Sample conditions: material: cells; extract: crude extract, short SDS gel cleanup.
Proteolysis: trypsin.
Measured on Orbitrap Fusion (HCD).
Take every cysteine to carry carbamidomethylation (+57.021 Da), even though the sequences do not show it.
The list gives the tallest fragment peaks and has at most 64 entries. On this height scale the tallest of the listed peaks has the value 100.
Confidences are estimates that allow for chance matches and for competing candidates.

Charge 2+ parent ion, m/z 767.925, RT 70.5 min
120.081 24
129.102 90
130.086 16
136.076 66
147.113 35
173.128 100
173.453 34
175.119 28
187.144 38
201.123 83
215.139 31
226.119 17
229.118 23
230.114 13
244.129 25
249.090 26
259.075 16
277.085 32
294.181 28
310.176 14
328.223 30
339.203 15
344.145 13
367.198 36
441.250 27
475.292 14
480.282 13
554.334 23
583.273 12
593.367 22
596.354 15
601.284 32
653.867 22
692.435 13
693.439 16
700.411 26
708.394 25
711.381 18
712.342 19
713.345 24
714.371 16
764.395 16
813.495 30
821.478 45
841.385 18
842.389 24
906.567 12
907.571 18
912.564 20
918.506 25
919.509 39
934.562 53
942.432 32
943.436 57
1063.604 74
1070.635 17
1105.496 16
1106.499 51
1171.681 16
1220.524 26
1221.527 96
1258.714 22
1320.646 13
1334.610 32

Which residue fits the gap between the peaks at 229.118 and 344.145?
Taking the difference yields 115.027, in agreement with aspartate (D), residue mass 115.027.

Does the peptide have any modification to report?
No.

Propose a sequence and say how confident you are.
IDDKEIIDLLGYK
Confidence in the match: almost certain

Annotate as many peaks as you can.
  129.102 y1-H2O
  130.086 y1-NH3
  136.076 imm. Y
  147.113 y1
  201.123 a2
  229.118 b2
  310.176 y2
  344.145 b3
  367.198 y3
  480.282 y4
  583.273 b5-H2O
  593.367 y5
  596.354 y10^2+
  601.284 b5
  653.867 y11^2+
  708.394 y6
  711.381 y12^2+
  714.371 b6
  821.478 y7
  934.562 y8
  1063.604 y9

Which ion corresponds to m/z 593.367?
m/z 593.367 is labelled y5, which refers to the last 5 residues (LLGYK), charge 1+.